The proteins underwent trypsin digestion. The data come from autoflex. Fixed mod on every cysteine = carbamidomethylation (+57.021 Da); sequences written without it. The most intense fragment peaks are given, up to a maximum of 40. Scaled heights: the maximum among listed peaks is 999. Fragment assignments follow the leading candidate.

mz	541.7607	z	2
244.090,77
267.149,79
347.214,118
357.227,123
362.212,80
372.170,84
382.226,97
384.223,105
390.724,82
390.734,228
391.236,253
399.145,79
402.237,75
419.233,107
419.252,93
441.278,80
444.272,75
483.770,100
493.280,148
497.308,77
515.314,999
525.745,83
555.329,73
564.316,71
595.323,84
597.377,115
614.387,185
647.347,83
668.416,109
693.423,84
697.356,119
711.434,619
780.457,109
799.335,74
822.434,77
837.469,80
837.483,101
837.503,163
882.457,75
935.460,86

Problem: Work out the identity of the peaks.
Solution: 402.24 [y4], 515.31 [y5 +L], 614.39 [y6 +V], 711.43 [y7 +P], 935.46 [y9 +GS[Phospho]], 384.22 [y4-18], 497.31 [y5-18], 693.42 [y7-18], 347.21 [y7-18^2+], 780.46 [y8-98], 390.73 [y8-98^2+], 837.48 [y9-98], 419.25 [y9-98^2+]

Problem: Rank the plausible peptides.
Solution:
1. FGS[Phospho]PVLGTPK 0.99